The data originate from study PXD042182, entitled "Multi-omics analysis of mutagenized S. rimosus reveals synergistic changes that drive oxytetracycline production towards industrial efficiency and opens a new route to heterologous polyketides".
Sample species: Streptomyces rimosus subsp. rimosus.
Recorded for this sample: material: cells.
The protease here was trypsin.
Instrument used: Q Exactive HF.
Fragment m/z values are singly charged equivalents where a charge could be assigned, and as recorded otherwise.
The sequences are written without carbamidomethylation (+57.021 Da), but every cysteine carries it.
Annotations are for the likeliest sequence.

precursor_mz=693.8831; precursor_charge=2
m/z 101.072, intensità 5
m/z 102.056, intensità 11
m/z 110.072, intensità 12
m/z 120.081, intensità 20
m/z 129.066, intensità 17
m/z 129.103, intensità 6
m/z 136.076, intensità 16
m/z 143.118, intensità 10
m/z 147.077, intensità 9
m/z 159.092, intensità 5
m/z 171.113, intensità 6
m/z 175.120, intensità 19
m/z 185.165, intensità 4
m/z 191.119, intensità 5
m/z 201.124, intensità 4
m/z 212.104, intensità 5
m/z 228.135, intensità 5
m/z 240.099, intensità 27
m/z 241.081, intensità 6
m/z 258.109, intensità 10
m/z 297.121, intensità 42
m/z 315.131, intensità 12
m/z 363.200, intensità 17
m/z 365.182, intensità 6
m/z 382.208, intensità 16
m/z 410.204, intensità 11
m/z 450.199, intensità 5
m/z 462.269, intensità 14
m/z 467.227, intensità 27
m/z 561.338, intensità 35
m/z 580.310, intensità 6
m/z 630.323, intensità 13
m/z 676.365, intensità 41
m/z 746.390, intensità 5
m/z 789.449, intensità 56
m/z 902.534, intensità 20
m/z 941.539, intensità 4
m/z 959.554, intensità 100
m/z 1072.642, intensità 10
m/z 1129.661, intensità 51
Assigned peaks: 101.07 -> immonium Q | 102.06 -> a1 | 143.12 -> internal-GL-CO | 171.11 -> internal-GL | 175.12 -> y1 | 228.14 -> internal-GLG | 240.10 -> b2-H2O | 241.08 -> b2-NH3 | 258.11 -> b2 | 297.12 -> b3-H2O | 315.13 -> b3 | 363.20 -> y3 | 410.20 -> b4-H2O | 462.27 -> y4 | 467.23 -> b5-H2O | 561.34 -> y5 | 580.31 -> b6-H2O | 676.37 -> y6 | 789.45 -> y7 | 902.53 -> y8 | 941.54 -> y9-H2O | 959.55 -> y9 | 1072.64 -> y10 | 1129.66 -> y11
Top hit: EQGLGLLDVVSTR - near certain
Modified residues: none; Chemical formula: C59H103N17O21; Precursor error: +0.1 ppm; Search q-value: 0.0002; Observed mass: 1385.752 Da; Order taken from the database: E1-Q2, S11-T12